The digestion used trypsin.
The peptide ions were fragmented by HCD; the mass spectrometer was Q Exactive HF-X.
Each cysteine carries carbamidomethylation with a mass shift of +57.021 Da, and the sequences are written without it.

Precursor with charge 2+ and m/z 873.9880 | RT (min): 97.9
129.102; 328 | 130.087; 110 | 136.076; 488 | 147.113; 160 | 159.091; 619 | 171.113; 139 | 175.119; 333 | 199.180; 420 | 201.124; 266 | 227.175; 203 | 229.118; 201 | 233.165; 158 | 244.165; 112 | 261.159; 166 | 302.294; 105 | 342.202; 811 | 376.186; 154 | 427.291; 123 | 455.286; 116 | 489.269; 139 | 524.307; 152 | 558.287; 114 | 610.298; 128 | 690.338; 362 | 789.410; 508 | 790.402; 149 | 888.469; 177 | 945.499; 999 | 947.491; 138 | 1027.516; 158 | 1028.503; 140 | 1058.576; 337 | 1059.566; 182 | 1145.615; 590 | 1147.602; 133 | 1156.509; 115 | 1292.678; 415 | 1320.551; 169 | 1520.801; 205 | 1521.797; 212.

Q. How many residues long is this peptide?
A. Length: 16 residues.

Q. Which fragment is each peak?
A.
mz,ion
175.119,y(1) +R
690.338,y(6)
789.410,y(7) +V
888.469,y(8) +V
945.499,y(9) +G
1058.576,y(10) +L
1145.615,y(11) +S
1292.678,y(12) +F
1520.801,y(14) +DL
227.175,b(2) +II
342.202,b(3) +D
455.286,b(4) +L
199.180,a(2)
427.291,a(4)
171.113,int LG
201.124,int SL
229.118,int ID
233.165,int LF-CO
261.159,int LF
376.186,int DLF
489.269,int IDLF
1521.797,y(14) M+1

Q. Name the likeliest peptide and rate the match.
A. {"IIDLFSLGVVGEEVTR": "99%"}

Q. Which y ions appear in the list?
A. y1, y6, y7, y8, y9, y10, y11, y12 and y14.

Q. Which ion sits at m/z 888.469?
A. m/z 888.469 is assigned as y(8), that is, the last 8 residues (VVGEEVTR), charge 1+.

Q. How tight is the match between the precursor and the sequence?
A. The computed m/z is 873.9855; the error is therefore +2.9 ppm.

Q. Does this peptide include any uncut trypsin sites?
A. None present.